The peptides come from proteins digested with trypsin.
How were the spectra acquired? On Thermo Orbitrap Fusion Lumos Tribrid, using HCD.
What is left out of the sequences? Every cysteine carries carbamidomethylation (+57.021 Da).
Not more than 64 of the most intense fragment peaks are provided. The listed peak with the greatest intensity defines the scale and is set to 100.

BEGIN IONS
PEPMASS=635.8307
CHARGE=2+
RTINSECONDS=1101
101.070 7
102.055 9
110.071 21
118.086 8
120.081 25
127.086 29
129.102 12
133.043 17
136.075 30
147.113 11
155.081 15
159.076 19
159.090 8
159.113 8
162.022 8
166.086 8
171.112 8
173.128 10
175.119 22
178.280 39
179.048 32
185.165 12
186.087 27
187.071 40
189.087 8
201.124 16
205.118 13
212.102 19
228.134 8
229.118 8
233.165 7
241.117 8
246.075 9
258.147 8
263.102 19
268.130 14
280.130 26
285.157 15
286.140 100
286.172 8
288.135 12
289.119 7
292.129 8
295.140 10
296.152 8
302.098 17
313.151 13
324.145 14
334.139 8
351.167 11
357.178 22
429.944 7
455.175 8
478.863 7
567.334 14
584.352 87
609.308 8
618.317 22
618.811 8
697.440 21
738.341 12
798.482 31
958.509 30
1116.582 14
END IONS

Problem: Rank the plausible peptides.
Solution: GPGTCTLPLAQR - secure

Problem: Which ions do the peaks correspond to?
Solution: 175.12 = y(1); 584.35 = y(5); 697.44 = y(6); 798.48 = y(7); 958.51 = y(8); 1116.58 = y(10); 155.08 = b(2); 212.10 = b(3); 313.15 = b(4); 295.14 = b(4)-H2O; 455.18 = b(5)-H2O; 127.09 = a(2); 285.16 = a(4); 101.07 = imm Q; 133.04 = imm C(cam)

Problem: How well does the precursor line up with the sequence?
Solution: Error -2.4 ppm vs. calculated m/z 635.8323.

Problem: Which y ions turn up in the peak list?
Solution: y1, y5, y6, y7, y8 and y10.

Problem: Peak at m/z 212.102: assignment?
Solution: The ion observed at m/z 212.102 is b(3). It represents the first 3 residues (GPG), charge 1+.